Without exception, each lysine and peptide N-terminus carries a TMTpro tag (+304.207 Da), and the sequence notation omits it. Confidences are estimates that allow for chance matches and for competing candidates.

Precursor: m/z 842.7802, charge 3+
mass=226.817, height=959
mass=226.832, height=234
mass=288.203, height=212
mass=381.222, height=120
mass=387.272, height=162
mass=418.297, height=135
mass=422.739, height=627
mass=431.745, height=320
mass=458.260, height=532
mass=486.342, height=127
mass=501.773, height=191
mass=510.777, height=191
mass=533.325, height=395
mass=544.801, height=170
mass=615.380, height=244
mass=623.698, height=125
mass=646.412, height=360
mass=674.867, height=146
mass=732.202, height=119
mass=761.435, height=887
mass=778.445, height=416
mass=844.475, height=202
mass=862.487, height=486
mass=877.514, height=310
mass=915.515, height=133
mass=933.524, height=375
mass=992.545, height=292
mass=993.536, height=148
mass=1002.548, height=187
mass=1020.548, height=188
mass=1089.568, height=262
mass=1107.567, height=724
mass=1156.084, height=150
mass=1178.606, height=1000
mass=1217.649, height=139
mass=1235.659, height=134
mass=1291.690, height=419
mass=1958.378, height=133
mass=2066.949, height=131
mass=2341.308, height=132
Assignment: LDLDTASSQLADDVYEVVLR
Est. probability: 99%
Mods: only the fixed ones; Chemical formula: C104[13C]7H181N25[15N]2O39; Calculated monoisotopic mass: 2525.3186 Da; Mass error: +0.1 ppm; Cleavages seen: 17 of 19; Observed mass: 2525.319 Da
Peaks accounted for: y2 = 288.20, y3 = 387.27, y4 = 486.34, y5 = 615.38, y6 = 778.45, y7 = 877.51, y8 = 992.55, y10 = 1178.61, y11 = 1291.69, b1 = 418.30, b2 = 533.33, b3 = 646.41, b4 = 761.44, b5 = 862.49, b6 = 933.52, b7 = 1020.55, b8 = 1107.57, b9 = 1235.66, b5-H2O = 844.48, b6-H2O = 915.52, b7-H2O = 1002.55, b8-H2O = 1089.57, b9-H2O = 1217.65

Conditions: Protease: trypsin. MS instrument: Orbitrap Fusion Lumos.